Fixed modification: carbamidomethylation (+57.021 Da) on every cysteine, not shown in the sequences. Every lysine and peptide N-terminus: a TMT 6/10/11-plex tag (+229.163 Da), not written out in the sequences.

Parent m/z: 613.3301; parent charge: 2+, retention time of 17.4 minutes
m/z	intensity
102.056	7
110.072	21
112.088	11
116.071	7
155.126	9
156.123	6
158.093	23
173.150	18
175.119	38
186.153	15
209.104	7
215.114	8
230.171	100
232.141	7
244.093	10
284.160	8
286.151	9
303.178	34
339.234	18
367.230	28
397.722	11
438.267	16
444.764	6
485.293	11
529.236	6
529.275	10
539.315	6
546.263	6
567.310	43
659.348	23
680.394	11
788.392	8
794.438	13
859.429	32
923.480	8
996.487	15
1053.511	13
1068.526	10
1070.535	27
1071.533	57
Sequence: HAEINEAGR
Chance of being right: 99%
Matched intensity: 69%
Protein's organism: Gallus gallus
Measured neutral mass: 1224.646 Da
Fragment matches: [(102.056, "imm(E)"), (110.072, "imm(H)"), (112.088, "imm(R-NH3)"), (158.093, "y1-NH3"), (175.119, "y1"), (215.114, "y2-NH3"), (230.171, "tag ion"), (232.141, "y2"), (244.093, "NE internal"), (286.151, "y3-NH3"), (303.178, "y3"), (339.234, "a1"), (367.230, "b1"), (397.722, "b5²⁺"), (438.267, "b2"), (529.236, "y5-NH3"), (539.315, "a3"), (546.263, "y5"), (567.310, "b3"), (659.348, "y6"), (680.394, "b4"), (788.392, "y7"), (794.438, "b5"), (859.429, "y8"), (923.480, "b6")]

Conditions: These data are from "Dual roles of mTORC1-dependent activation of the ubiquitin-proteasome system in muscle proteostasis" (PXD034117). Species sampled: Mus musculus. The sample: material: skeletal muscle. Cleaved with trypsin. Measurements were performed with Q Exactive HF as the instrument.